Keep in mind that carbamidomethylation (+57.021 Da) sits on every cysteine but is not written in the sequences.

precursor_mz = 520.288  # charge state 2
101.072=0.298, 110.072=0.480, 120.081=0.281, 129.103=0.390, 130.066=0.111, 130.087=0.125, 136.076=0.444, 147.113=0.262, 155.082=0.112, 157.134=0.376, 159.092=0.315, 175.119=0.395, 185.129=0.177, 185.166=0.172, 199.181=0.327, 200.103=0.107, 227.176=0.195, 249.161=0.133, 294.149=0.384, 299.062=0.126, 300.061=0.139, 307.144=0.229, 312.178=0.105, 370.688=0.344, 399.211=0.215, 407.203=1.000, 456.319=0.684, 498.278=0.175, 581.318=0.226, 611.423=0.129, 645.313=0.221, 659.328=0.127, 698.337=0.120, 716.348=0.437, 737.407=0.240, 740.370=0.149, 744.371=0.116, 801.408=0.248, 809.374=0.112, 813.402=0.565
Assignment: LLPGAEFHR - 99%
Modifications: none | Formula: C48H74N14O12 | Theoretical neutral mass: 1038.5611 Da | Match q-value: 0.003
Ion assignments:
m/z 407.203: y7++
m/z 813.402: y7
m/z 110.072: Imm-H
m/z 716.348: y6
m/z 175.119: y1
m/z 199.181: a2
m/z 120.081: Imm-F
m/z 227.176: b2
m/z 659.328: y5
m/z 698.337: y6-H2O
m/z 312.178: y2
Likely co-fragmented peptide: LAQSNGWGVM(ox)VSHR (3+), giving b2 185.129, y3 399.211, y4 498.278, y5 645.313, y7 801.408

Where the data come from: Conditions of this sample: organism: Gallus gallus; fraction: high-pH fraction 7. Proteolysis was carried out with trypsin. Measured on Q Exactive (HCD).